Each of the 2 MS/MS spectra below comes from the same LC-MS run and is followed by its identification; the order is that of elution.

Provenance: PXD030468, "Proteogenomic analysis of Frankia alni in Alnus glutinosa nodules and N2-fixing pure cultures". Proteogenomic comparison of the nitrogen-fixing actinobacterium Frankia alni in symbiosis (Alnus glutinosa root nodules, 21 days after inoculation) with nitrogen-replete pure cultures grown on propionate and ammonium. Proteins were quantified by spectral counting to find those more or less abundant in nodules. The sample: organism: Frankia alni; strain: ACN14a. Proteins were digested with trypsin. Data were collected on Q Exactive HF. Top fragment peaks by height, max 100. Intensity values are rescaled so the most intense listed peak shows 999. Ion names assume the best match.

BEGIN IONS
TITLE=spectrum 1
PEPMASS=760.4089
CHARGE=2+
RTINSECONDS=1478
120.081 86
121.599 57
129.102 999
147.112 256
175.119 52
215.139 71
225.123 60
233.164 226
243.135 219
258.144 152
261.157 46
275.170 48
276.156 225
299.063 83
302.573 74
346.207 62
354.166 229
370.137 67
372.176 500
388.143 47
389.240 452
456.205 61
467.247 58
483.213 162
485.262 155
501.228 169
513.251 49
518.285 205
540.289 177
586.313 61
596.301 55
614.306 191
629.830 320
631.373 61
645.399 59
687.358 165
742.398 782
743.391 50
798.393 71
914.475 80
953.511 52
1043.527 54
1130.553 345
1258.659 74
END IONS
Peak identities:
147.11	y1
275.17	y3
346.21	y4
540.29	y6
687.36	y7
914.48	y9
1043.53	y10
1130.55	y11
1258.66	y12
629.83	y12 2+
261.16	b2
129.10	y1-H2O
258.14	y3-NH3
798.39	y8-NH3
614.31	b11-NH3 2+
233.16	a2
120.08	imm(F)
Plausible peptides:
1. LFKSEVQFGHAGAK picked at isotope +1 | confident, 99%
Monoisotopic mass: 1517.7991 Da | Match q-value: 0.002 | Order not fixed by the main ion series: L1-F2, V6-Q7, G9-H10, G12-A13

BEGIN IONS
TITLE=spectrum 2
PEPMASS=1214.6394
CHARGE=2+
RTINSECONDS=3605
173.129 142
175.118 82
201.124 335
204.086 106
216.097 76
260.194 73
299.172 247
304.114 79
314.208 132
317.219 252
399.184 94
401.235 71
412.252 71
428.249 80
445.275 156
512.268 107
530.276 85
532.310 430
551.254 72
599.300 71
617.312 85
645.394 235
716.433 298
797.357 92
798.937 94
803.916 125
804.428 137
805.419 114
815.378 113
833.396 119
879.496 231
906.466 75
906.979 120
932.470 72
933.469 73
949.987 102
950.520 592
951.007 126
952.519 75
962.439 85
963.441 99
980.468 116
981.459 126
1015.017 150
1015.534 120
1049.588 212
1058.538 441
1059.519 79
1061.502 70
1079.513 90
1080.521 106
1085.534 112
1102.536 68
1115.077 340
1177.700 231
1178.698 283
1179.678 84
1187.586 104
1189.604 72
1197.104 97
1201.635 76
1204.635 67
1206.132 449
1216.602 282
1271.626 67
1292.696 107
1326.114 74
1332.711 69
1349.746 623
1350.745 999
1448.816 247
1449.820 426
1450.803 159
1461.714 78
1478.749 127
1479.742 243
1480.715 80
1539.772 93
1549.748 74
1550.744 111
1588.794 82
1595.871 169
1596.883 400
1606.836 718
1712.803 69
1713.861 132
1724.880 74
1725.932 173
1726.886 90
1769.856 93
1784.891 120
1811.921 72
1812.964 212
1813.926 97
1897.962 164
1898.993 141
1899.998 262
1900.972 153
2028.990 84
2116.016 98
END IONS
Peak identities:
260.19	y2
317.22	y3
445.28	y4
532.31	y5
645.39	y6
716.43	y7
879.50	y8
950.52	y9
1049.59	y10
1177.70	y11
1349.75	y13
1448.82	y14
1595.87	y15
201.12	b2
314.21	b3
428.25	y4-NH3
1332.71	y13-NH3
1059.52	b10-NH3
173.13	a2
1204.64	prec-NH3 2+
299.17	int(QGL)
1178.70	y11 isotope
1350.75	y13 isotope
1449.82	y14 isotope
1596.88	y15 isotope
Plausible peptides:
1. SLLGESNEFVGDKVAYALSQGLK picked at isotope +3 | confident, 98%
Monoisotopic mass: 2424.2537 Da | Order not fixed by the main ion series: S1-L2, G4-E8, G11-D12, L22-K23